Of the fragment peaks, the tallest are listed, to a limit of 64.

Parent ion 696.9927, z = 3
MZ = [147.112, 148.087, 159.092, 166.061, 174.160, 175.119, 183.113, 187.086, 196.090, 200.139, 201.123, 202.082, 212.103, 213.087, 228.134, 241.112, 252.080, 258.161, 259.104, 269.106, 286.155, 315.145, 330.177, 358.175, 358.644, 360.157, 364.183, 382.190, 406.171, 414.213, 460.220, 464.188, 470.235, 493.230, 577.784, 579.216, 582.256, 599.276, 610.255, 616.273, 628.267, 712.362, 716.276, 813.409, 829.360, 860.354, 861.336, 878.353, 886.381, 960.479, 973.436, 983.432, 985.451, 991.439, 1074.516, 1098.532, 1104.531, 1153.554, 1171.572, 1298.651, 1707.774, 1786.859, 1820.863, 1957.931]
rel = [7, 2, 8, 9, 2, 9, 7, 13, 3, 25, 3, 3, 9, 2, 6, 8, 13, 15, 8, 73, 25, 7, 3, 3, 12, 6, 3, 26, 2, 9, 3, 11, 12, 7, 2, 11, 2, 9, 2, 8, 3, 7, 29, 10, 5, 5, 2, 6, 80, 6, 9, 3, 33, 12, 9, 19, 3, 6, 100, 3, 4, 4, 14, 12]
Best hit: MHLMDYSLLVGIHDC(cam)ER
Reliability: 99%
Modified residues: carbamidomethylation on C15 | Molecular formula: C89H141N25O27S3 | Backbone bonds with an ion: 14 of 16 | Protein: 1-phosphatidylinositol-5-phosphate 4-kinase (ppk-2, Q9BL73) | Precursor neutral mass: 2087.956 Da | Residues the ladder does not order: M4-D5, C15-E16
Labelled peaks:
886.381: y7
269.106: b2
985.451: y8
716.276: y5
382.190: b3
286.155: y2-H2O
1098.532: y9
1820.863: y15
991.439: b8
1957.931: y16
358.644: y5++
579.216: y4
464.188: y3
973.436: b8-H2O
175.119: y1
241.112: a2
183.113: internal SL-H2O
493.230: y8++
360.157: internal LMD
878.353: b7
829.360: y6
860.354: b7-H2O
1707.774: y14
364.183: b3-H2O
628.267: b5
1104.531: b9
201.123: internal SL
1298.651: y11
610.255: b5-H2O

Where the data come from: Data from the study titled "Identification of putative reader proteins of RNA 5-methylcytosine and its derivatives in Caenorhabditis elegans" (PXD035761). The sample material stems from Caenorhabditis elegans. Conditions of this sample: material: whole worm lysate, RNA bait pulldown; time: gravid adult; medium: NGM plates with E. coli HB101. Enzyme: trypsin. Instrument = Q Exactive. The software merged each recognised isotope cluster into one peak at charge 1.